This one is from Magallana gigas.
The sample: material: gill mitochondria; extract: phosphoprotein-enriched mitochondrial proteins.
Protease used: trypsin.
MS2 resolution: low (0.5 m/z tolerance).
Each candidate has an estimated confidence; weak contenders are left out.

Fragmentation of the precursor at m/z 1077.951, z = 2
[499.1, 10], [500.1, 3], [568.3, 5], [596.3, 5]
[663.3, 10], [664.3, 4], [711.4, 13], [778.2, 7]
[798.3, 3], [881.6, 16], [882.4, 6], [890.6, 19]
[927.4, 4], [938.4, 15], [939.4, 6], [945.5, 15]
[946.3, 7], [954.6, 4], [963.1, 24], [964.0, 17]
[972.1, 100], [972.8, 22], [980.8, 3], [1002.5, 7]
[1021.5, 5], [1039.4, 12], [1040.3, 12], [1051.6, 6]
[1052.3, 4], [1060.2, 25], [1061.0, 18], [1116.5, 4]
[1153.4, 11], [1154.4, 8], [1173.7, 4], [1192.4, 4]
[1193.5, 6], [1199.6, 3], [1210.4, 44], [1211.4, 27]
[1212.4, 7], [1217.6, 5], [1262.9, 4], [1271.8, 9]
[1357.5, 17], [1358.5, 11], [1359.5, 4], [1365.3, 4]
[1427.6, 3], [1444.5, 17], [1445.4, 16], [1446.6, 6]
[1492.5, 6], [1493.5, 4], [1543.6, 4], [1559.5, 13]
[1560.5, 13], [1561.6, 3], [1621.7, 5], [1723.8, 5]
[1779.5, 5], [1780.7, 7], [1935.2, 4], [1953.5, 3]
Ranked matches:
  LVYGYDSFGNTC[Carbamidomethyl]DEDNTGK (prob. 0.99)
PTMs: carbamidomethylation on C12 | Elemental formula: C91H131N23O36S | Calculated mass: 2153.8848 Da | Precursor neutral mass: 2153.887 Da | Stretches of unproven order: L1-V2, G4-Y5, D15-K19
Fragment ions:
568.3	a5
596.3	b5
663.3	y6
664.3	y6 isotope
711.4	b6
778.2	y7
798.3	b7
881.6	y16-H2O 2+
890.6	y16 2+
927.4	b8-H2O
938.4	y8
939.4	y8 isotope
945.5	b8
946.3	b8 isotope
963.1	y17-H2O 2+
972.1	y17 2+
1002.5	b9
1039.4	y9
1116.5	b10
1153.4	y10
1154.4	y10 isotope
1192.4	y11-H2O
1193.5	y11-NH3
1199.6	b11-H2O
1210.4	y11
1211.4	y11 isotope
1217.6	b11
1357.5	y12
1358.5	y12 isotope
1427.6	y13-NH3
1444.5	y13
1445.4	y13 isotope
1492.5	b13
1493.5	b13 isotope
1559.5	y14
1560.5	y14 isotope
1621.7	b14
1779.5	y16